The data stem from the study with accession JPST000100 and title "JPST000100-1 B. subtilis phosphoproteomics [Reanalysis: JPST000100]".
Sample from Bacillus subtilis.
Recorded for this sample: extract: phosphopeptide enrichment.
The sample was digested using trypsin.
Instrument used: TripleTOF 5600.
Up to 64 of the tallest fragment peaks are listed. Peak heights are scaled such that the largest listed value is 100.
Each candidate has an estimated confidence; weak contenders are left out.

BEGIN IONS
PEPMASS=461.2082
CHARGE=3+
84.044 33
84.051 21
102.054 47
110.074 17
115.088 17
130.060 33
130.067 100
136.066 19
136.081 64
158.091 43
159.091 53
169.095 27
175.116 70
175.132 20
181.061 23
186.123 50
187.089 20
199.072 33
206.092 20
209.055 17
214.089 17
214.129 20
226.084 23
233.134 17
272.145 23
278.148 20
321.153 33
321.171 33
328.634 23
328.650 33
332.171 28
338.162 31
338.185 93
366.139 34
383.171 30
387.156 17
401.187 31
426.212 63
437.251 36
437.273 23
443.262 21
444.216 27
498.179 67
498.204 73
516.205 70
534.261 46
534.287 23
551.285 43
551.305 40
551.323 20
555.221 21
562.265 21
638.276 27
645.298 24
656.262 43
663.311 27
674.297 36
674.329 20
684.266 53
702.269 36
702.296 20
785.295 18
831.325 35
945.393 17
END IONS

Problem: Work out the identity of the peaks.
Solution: y1 (175.116); y2 (338.185); y3 (437.251); y4 (551.285); b4 (516.205); b5 (702.296); b6 (831.325); y1-NH3 (158.091); y2-NH3 (321.153); y4-NH3 (534.261); y5-NH3 (663.311); b3-H2O (383.171); b5-H2O (684.266); a1 (102.054); immonium E-H2O (84.044); immonium W (159.091)

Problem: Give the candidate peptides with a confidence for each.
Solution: EDRDWENVYR
Match probability: 0.99

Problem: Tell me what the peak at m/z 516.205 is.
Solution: m/z 516.205, ion b4, the first 4 residues (EDRD), charge 1+.